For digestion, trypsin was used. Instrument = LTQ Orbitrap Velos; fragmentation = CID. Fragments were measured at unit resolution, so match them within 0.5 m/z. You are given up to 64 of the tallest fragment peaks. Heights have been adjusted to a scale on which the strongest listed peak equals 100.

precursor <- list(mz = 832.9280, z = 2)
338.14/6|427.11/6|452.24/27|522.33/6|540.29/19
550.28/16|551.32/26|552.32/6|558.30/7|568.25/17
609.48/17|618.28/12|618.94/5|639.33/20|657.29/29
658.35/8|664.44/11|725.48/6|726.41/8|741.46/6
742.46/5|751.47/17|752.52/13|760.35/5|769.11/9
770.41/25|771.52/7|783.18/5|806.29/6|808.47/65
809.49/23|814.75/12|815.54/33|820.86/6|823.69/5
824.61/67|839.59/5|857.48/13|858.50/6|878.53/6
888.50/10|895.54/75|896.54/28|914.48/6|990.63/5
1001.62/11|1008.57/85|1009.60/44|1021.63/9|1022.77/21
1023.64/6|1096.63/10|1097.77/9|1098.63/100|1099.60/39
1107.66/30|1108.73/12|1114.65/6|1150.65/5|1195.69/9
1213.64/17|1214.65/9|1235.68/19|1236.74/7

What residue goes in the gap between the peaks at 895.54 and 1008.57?
The step is 113.03; leucine or isoleucine (L/I) has residue mass 113.08 and matches it.

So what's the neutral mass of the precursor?
1663.841 Da, found by subtracting 1.00728 from the m/z and multiplying the difference by 2.

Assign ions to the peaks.
m/z 338.14: y2 +YR
m/z 452.24: y3 +N
m/z 551.32: y4 +V
m/z 664.44: y5 +L
m/z 751.47: y6 +S
m/z 808.47: y7 +G
m/z 895.54: y8 +S
m/z 1008.57: y9 +L
m/z 1107.66: y10 +V
m/z 558.30: b5
m/z 657.29: b6 +V
m/z 770.41: b7 +L
m/z 857.48: b8 +S
m/z 914.48: b9 +G
m/z 1001.62: b10 +S
m/z 1114.65: b11 +L
m/z 1213.64: b12 +V
m/z 878.53: y8-17
m/z 990.63: y9-18
m/z 427.11: b4-18
m/z 540.29: b5-18
m/z 639.33: b6-18
m/z 1096.63: b11-18
m/z 1195.69: b12-18
m/z 552.32: y4 13C
m/z 658.35: b6 13C
m/z 771.52: b7 13C
m/z 809.49: y7 13C
m/z 858.50: b8 13C
m/z 896.54: y8 13C
m/z 1009.60: y9 13C
m/z 1108.73: y10 13C
m/z 1214.65: b12 13C

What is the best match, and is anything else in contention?
EEADLVLSGSLVNYR
Certainty: 99%
Other possibilities: none close